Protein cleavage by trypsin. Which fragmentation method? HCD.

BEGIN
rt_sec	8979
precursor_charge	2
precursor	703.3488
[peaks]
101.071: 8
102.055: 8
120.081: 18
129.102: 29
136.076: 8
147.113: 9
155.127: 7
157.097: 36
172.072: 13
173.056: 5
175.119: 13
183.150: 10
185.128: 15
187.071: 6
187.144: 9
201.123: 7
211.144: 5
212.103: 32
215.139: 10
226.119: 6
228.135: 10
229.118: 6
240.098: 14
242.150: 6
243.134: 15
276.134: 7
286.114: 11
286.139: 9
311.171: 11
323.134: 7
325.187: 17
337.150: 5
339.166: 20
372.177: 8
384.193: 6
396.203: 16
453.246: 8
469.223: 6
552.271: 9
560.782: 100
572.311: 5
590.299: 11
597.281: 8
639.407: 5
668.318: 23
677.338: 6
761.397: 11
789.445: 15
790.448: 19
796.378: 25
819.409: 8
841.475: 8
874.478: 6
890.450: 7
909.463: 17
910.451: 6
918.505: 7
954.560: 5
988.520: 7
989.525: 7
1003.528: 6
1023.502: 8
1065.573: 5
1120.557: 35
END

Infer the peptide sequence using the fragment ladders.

Converting the precursor at m/z 703.3488 (2+) to neutral mass gives 1404.683 Da.

y ladder, starting at 19.018 for water plus a proton, read from the C-terminus:
y1 175.119: +156.101 = R
y3 469.223: +294.104 = a gap that may be F + M(+15.99), or M + Y (this step gives no order)
y4 597.281: +128.058 = Q
y5 668.318: +71.037 = A
y6 796.378: +128.060 = Q
y7 909.463: +113.085 = L/I
y8 1023.502: +114.039 = N
y9 1120.557: +97.055 = P
End of the y ladder to MH+: 285.13 = a gap that may be E + R, or V + W (this step gives no order)

b series read N-terminus first; origin at a proton (1.007):
b ion 157.097: +156.090 = a gap that may be R, or G + V (this step gives no order)
b ion 286.139: +129.042 = E

Together the steps give <gap 156.090>EPNLQAQ<gap 294.104>R, with each open stretch written as its mass. Read L as L or I.

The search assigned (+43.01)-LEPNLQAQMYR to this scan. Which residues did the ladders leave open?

- (+43.01)-L: calculated 156.090, observed 156.090
- MY: calculated 294.104, observed 294.104
Whole peptide: calculated 1404.682 Da, measured 1404.683.

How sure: 99%
Fragment ions:
immonium Q	101.071
immonium E	102.055
a1	129.102
immonium Y	136.076
b1	157.097
y1	175.119
int(PN)	212.103
int(NL)	228.135
int(LQ)	242.150
b2	286.139
int(PNL)	325.187
int(PNLQ)	453.246
y3	469.223
y9-17^2	552.271
y9^2	560.782
y4	597.281
y5	668.318
y6	796.378
y7	909.463
y8	1023.502
y9	1120.557